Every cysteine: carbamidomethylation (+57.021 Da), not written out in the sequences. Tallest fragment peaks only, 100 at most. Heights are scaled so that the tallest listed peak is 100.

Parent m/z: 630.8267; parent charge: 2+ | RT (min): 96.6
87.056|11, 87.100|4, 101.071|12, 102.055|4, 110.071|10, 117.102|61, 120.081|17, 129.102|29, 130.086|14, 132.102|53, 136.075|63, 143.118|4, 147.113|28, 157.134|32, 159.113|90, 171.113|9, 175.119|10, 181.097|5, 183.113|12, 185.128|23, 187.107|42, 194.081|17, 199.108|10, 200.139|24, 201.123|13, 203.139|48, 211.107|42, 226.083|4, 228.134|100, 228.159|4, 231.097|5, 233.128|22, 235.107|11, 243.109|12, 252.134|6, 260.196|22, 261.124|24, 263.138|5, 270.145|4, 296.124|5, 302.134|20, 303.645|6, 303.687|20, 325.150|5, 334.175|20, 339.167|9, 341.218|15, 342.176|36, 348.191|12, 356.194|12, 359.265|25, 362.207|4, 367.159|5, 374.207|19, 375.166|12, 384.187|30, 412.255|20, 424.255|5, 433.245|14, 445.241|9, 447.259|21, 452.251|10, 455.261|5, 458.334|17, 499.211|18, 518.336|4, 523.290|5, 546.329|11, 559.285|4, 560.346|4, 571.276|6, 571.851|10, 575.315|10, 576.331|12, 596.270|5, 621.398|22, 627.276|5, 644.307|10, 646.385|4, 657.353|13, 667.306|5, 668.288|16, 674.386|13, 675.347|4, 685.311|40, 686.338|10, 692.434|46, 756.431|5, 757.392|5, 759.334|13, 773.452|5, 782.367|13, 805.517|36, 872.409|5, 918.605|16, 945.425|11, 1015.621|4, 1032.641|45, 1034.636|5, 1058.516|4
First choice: SVDPTANPYLAL (secure, 99%)
PTMs: none; Molecular formula: C57H89N13O19; Precursor error: -0.7 ppm; Matched intensity: 33%; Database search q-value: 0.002; Neutral mass: 1259.639 Da; Order not fixed by the main ion series: S1-V2, P4-A6
Annotation:
87.056,Imm-N
132.102,y1+
136.075,Imm-Y
159.113,a2+
185.128,y2-H2O+
187.107,b2+
203.139,y2+
252.134,int PTA-H2O
270.145,int PTA
302.134,b3+
348.191,int YLA
374.207,int PYL
375.166,int NPY
384.187,int PTAN
445.241,int PYLA
571.276,b6+
576.331,y5+
644.307,int PTANPY
667.306,b7-H2O+
668.288,b7-NH3+
685.311,b7+
782.367,b8+
945.425,b9+
1058.516,b10+

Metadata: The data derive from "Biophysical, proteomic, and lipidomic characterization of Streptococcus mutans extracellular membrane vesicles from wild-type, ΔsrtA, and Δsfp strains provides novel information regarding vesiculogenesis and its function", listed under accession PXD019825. The sample under study is from Streptococcus mutans serotype C. Sample conditions: material: cytoplasmic membrane; medium: Terleckyj defined medium; genotype: wild type. For digestion, trypsin was used. Acquisition instrument: Q Exactive HF.